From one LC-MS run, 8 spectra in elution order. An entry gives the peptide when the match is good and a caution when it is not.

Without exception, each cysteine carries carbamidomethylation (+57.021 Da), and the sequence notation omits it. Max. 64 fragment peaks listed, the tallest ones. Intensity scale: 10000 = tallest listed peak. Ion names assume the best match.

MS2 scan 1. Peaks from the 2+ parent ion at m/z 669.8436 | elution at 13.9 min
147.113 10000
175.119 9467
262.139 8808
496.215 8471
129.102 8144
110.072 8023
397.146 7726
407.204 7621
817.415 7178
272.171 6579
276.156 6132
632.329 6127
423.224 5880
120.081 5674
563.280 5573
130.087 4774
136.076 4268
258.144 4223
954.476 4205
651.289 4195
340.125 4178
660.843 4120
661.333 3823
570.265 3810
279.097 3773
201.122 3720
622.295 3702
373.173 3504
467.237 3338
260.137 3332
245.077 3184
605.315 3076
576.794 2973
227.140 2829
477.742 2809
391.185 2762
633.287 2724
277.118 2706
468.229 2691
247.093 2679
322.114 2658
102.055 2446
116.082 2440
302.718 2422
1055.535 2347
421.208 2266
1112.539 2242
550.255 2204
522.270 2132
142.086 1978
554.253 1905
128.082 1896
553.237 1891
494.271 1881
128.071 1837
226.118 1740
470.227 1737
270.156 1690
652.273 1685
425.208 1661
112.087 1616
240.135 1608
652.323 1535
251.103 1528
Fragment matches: -
ID: no confident match
Observed mass: 1337.673 Da

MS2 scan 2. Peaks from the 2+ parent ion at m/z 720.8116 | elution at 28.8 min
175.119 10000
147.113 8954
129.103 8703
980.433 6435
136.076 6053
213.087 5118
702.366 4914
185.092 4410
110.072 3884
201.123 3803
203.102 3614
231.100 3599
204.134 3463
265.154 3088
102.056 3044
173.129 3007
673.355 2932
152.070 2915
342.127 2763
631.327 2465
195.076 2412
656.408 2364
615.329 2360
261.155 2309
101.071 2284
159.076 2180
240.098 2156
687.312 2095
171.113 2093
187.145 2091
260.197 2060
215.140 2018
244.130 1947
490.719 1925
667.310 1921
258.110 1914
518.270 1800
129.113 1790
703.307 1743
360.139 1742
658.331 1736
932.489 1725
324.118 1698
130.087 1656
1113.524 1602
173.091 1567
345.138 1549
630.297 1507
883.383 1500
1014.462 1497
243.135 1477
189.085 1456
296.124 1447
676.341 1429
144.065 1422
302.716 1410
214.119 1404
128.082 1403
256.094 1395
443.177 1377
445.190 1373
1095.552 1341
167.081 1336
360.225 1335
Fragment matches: 147.11 [y1 +K]; 261.16 [y2 +N]; 667.31 [y5 +YEN]; 883.38 [y7 +SE]; 980.43 [y8 +P]; 490.72 [y8^2+]; 231.10 [b2 +ET]; 360.14 [b3 +E]; 129.10 [y1-18]; 130.09 [y1-17]; 244.13 [y2-17]; 213.09 [b2-18]; 342.13 [b3-18]; 443.18 [b4-18]; 102.06 [a1]; 203.10 [a2]; 136.08 [imm(Y)]
ID: ETETPSEYENNK
How sure: 95%
Chemical formula: C59H89N15O27
Error: +2.4 ppm
Observed mass: 1439.609 Da
Stretches of unproven order: E1-T2, S6-E7, Y8-N10

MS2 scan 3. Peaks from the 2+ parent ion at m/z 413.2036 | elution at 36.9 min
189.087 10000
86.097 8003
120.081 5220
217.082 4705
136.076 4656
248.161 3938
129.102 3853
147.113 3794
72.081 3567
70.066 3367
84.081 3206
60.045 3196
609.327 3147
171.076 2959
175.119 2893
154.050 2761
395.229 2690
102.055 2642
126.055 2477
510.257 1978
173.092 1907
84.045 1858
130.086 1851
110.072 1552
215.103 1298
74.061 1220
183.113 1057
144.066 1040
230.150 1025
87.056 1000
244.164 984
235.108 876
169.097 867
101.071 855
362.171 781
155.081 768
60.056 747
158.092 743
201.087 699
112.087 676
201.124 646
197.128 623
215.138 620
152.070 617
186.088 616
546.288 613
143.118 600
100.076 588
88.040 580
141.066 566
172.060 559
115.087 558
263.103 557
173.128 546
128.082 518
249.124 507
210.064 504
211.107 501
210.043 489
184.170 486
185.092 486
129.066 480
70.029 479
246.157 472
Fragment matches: 147.11 [y1 +K]; 248.16 [y2 +T]; 395.23 [y3 +F]; 510.26 [y4 +D]; 609.33 [y5 +V]; 217.08 [b2 +SE]; 129.10 [y1-18]; 130.09 [y1-17]; 230.15 [y2-18]; 60.05 [a1]; 189.09 [a2]; 362.17 [int VDF]; 72.08 [imm(V)]; 74.06 [imm(T)]; 84.05 [imm(E-18)]; 84.08 [imm(K-17)]; 88.04 [imm(D)]; 102.06 [imm(E)]; 120.08 [imm(F)]
ID: SEVDFTK
How sure: 90%
Chemical formula: C36H56N8O14
Error: +1.3 ppm
Observed mass: 824.393 Da
Stretches of unproven order: S1-E2

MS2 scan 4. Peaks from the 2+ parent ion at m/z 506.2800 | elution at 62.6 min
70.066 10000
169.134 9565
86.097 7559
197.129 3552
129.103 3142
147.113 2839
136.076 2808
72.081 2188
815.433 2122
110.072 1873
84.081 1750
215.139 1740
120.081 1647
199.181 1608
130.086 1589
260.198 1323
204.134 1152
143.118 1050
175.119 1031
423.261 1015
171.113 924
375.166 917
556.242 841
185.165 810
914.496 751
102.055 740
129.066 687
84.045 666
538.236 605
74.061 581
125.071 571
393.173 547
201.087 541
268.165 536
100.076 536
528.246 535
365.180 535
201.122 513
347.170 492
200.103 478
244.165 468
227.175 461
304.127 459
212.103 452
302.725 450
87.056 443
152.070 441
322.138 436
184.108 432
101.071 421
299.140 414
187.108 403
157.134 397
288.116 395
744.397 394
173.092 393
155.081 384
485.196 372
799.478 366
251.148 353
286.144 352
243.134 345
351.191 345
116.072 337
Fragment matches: -
ID: unidentified
Observed mass: 1010.545 Da

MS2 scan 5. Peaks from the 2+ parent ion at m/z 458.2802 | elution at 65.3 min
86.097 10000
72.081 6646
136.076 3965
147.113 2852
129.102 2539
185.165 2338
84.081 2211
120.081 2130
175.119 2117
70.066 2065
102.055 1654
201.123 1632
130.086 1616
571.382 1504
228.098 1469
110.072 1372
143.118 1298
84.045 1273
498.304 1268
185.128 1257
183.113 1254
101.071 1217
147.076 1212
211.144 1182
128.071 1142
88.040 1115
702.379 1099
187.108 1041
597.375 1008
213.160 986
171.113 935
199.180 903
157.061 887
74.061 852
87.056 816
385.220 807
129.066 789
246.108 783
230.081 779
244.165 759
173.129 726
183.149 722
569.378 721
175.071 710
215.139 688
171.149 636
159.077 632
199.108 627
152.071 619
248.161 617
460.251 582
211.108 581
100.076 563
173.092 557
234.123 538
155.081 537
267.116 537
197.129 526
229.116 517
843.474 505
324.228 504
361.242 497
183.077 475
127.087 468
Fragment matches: 147.11 [y1 +K]; 248.16 [y2 +T]; 361.24 [y3 +I]; 571.38 [y5 +PI]; 175.07 [b2 +SS]; 246.11 [b3 +A]; 129.10 [y1-18]; 130.09 [y1-17]; 157.06 [b2-18]; 228.10 [b3-18]; 147.08 [a2]; 324.23 [int PII]; 70.07 [imm(P)]; 72.08 [imm(V)]; 74.06 [imm(T)]; 84.08 [imm(K-17)]; 86.10 [imm(L/I)]
ID: SSAVPIITK
How sure: 85%
Other possibilities: none of these - 15%
Chemical formula: C41H74N10O13
Error: +2.4 ppm
Observed mass: 914.546 Da
Stretches of unproven order: P5-I6

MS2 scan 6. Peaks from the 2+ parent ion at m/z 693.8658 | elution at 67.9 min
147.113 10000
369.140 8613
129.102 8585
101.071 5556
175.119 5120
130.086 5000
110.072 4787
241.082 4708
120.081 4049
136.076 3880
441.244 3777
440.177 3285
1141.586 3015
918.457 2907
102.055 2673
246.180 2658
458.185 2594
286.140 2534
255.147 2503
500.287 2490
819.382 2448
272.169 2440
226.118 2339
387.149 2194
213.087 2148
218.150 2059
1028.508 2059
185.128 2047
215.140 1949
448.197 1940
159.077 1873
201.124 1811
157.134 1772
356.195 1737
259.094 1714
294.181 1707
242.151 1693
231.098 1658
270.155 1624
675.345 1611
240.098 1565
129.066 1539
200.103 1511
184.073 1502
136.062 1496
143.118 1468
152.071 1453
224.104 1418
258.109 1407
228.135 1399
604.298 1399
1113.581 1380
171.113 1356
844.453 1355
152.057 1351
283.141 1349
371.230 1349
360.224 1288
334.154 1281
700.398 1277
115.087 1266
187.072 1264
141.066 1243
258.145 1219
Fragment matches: 147.11 [y1 +K]; 819.38 [y8]; 918.46 [y9 +V]; 185.13 [b2 +LA]; 242.15 [b3 +G]; 356.20 [b4 +N]; 129.10 [y1-18]; 130.09 [y1-17]; 157.13 [a2]
ID: LAGNIVAANSVDDK
How sure: 80%
Other possibilities: none of these - 20%
Observed mass: 1385.717 Da

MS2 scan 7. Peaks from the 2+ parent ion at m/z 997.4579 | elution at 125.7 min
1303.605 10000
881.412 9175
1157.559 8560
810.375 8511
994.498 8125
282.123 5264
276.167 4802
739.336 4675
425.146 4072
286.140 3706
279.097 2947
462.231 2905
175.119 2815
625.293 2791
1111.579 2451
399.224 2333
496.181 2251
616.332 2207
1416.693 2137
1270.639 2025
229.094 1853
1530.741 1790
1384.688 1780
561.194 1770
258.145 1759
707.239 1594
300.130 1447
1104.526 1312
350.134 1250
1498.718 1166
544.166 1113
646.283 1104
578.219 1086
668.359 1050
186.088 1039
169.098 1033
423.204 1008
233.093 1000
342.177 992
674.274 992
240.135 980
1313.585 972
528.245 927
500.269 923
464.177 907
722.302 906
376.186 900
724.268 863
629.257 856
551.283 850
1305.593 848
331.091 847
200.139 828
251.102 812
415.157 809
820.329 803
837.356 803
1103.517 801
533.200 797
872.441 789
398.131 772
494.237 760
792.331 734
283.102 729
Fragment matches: -
ID: no peptide assigned
Observed mass: 1992.901 Da

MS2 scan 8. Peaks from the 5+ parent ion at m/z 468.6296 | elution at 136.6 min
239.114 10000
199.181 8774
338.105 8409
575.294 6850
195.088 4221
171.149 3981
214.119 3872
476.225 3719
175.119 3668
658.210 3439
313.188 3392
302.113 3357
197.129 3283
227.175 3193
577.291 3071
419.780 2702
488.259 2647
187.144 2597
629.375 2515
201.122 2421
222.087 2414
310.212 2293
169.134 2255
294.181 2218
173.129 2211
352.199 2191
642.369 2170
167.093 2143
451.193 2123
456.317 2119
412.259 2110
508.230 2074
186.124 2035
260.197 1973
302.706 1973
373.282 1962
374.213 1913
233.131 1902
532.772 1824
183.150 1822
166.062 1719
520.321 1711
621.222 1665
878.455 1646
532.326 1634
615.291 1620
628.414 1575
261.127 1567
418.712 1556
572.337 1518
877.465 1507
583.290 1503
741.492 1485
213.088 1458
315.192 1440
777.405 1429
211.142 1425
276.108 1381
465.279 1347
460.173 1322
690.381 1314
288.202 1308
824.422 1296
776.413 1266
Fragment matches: -
ID: unassigned
Observed mass: 2338.112 Da

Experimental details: Species in the dataset: Caenorhabditis elegans and Homo sapiens. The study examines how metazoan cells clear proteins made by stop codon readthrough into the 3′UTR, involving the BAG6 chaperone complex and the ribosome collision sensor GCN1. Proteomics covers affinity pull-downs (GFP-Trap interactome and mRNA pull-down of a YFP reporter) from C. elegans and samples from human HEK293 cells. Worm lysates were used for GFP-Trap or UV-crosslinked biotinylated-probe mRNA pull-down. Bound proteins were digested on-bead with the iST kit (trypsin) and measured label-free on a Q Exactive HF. Digest: trypsin. The fragmentation method was HCD, and the measurements were made on Q Exactive HF.